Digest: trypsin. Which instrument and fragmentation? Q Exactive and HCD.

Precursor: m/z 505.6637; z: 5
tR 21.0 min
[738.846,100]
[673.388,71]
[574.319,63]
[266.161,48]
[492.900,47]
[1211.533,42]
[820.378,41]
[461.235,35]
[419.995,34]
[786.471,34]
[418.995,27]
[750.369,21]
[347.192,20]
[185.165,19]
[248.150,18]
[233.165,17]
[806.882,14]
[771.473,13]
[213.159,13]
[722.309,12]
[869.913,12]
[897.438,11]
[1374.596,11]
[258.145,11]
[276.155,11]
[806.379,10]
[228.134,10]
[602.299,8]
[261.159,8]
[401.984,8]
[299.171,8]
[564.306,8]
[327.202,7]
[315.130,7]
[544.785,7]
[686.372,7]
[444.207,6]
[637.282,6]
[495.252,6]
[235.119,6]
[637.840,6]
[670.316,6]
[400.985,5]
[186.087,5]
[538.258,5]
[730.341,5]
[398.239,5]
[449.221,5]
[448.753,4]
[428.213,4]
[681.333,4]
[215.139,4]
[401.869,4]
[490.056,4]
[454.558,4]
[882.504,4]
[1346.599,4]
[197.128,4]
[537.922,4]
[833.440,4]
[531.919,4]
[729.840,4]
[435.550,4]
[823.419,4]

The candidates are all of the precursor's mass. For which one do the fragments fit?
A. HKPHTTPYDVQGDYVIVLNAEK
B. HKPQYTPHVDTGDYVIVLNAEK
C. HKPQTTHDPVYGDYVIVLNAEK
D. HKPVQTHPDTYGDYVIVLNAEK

The answer is HKPQYTPHVDTGDYVIVLNAEK, option B. Matched b and y ions stand at 15 for A, 18 for B, 15 for C and 15 for D.

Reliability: almost certain
Peak labels: {"int. VI-CO": 185.165, "int. NA": 186.087, "int. VI": 213.159, "int. LN": 228.134, "int. PH": 235.119, "b2-H2O": 248.150, "y2-H2O": 258.145, "b2": 266.161, "y2": 276.155, "int. LNA": 299.171, "int. NAE": 315.130, "int. VLN": 327.202, "y3": 347.192, "int. VLNA": 398.239, "b10+++": 401.869, "int. LNAE": 428.213, "b11+++": 435.550, "y4-NH3": 444.207, "b12+++": 454.558, "y4": 461.235, "b13+++": 492.900, "b8++": 495.252, "b9++": 544.785, "y5": 574.319, "b10++": 602.299, "y6": 673.388, "b12++": 681.333, "b13-H2O++": 729.840, "b13-H2O++ M+1": 730.341, "b13++": 738.846, "y7": 786.471, "b14++": 820.378, "b15++": 869.913}